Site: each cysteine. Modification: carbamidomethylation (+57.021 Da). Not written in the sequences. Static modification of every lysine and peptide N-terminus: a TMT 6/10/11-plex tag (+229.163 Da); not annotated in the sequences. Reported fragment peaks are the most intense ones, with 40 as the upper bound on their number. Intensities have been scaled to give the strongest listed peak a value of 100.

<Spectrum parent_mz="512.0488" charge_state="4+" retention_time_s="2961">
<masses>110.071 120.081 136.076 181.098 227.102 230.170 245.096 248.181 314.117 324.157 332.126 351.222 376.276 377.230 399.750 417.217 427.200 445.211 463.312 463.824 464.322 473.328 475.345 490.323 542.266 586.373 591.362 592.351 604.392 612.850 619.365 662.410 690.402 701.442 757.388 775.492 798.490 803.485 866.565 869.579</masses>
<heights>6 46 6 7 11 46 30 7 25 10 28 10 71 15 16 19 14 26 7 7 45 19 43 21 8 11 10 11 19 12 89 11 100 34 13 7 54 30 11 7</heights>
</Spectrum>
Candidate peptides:
* FLEAIPM[+15.9949]SIPPEVK: 0.75
* FLEAIP[+15.9949]MSIPPEVK: 0.25
Localization is not certain.
Precursor neutral mass: 2044.166 Da
What each peak is, assuming the first:
b4 690.40
b3 619.37
y1 376.28
y5 798.49
tag ion 230.17
immonium F 120.08
y2 475.35
y4 701.44
b5 803.49
int(PM[+15.9949]) 245.10
int(PM[+15.9949]S) 332.13
int(IPM[+15.9949]S) 445.21
int(PM[+15.9949]S-H2O) 314.12
b2 490.32
y3 604.39
y5^2+ 399.75
y9-H2O^2+ 612.85
a4 662.41
int(PE) 227.10
y3-H2O 586.37
int(PPE) 324.16
y4^2+ 351.22
int(PM[+15.9949]SIP) 542.27
a5 775.49

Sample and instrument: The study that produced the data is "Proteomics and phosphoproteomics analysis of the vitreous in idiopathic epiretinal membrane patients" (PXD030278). Species: Homo sapiens. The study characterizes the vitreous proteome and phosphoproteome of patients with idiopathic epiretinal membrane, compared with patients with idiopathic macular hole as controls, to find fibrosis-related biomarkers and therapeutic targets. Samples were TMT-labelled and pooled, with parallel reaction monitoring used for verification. Sample conditions: material: vitreous humor. Digestion was done with trypsin. Spectra from Orbitrap Exploris 480, fragmentation method HCD.